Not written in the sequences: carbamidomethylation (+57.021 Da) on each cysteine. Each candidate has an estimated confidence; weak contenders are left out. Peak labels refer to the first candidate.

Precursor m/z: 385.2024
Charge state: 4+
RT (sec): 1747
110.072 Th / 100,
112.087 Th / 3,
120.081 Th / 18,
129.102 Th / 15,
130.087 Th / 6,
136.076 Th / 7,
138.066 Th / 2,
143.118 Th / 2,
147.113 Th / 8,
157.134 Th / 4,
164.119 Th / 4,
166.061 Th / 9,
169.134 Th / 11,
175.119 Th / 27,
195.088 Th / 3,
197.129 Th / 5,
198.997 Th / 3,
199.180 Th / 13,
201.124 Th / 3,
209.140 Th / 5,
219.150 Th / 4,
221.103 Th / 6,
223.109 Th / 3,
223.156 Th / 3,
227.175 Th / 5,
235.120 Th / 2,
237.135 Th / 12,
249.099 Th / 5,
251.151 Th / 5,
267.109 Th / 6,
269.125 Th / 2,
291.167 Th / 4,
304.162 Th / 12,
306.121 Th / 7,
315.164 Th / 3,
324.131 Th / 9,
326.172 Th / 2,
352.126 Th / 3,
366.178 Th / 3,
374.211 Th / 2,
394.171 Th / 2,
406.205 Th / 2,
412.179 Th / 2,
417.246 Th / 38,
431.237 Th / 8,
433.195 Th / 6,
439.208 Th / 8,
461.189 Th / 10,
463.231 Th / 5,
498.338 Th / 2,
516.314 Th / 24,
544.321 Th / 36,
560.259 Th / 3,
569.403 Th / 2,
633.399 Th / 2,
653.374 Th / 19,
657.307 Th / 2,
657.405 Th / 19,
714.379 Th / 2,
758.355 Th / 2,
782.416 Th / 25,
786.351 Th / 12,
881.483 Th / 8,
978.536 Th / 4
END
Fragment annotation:
  110.07 imm. H
  112.09 imm. R-NH3
  169.13 int. PV-CO
  175.12 y1
  195.09 int. HG
  197.13 int. PV
  209.14 a2
  235.12 int. HP
  237.14 b2
  249.10 int. EH-H2O
  267.11 int. EH
  304.16 y2
  306.12 int. HGE-H2O
  324.13 int. HGE
  326.17 y11++++
  366.18 int. VEH
  417.25 y3
  461.19 int. HGEH
  463.23 int. EHPV
  516.31 y4
  560.26 b5
  653.37 y5
  657.31 b6
  782.42 y6
  881.48 y7
  978.54 y8
Peptide call: VHGEHPVEHVIER
Confidence: 0.99
Modifications: none
Chemical formula: C67H104N22O20
Monoisotopic mass: 1536.7797 Da
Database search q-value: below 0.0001
Protein match: threonine--tRNA ligase (A0A5K4F761)
Order not fixed by the main ion series: V1-H2, G3-H5

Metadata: Origin (species): Schistosoma mansoni. Protein cleavage by trypsin.